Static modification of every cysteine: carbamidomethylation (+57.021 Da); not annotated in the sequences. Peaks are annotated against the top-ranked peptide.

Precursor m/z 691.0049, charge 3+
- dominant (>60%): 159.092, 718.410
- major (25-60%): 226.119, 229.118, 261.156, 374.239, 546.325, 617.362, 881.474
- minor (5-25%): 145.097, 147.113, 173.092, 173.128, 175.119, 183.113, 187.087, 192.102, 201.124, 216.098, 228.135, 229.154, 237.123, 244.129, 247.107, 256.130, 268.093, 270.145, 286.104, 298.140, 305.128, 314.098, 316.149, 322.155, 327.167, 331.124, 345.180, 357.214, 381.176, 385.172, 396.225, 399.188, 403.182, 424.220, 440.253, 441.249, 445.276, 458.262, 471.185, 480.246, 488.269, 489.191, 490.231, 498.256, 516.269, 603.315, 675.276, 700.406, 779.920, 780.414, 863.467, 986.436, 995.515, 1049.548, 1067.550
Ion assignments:
| m/z | ion |
|---|---|
| 159.092 | immonium W |
| 718.410 | y7 |
| 261.156 | y2 |
| 881.474 | y8 |
| 617.362 | y6 |
| 546.325 | y5 |
| 229.118 | b2 |
| 374.239 | y3 |
| 445.276 | y4 |
| 1067.550 | y9 |
| 201.124 | a2 |
| 399.188 | b4-H2O |
| 216.098 | int. SQ |
| 244.129 | y2-NH3 |
| 863.467 | y8-H2O |
| 331.124 | int. SQD |
| 403.182 | int. DSTV |
| 173.092 | int. TA |
| 498.256 | b5-H2O |
| 516.269 | b5 |
| 986.436 | b10-H2O |
| 1049.548 | y9-H2O |
| 700.406 | y7-H2O |
| 147.113 | y1 |
| 316.149 | b3 |
| 228.135 | int. IN |
| 488.269 | a5 |
| 145.097 | int. TA-CO |
| 298.140 | b3-H2O |
| 357.214 | y3-NH3 |
Top hit: IDSTVSQDSAWYTATAINK, near certain
Modifications: none
Explained intensity: 68%
Bonds covered: 12 of 18
Neutral mass: 2069.993 Da
Order not fixed by the main ion series: I1-D2, T4-V5, S6-A10

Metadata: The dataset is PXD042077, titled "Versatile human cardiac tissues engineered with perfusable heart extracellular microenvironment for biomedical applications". This one is from Sus scrofa domesticus. Experimental condition: material: decellularized heart extracellular matrix hydrogel. Proteins were cut into peptides with trypsin. MS instrument: Q Exactive HF | fragmentation: HCD.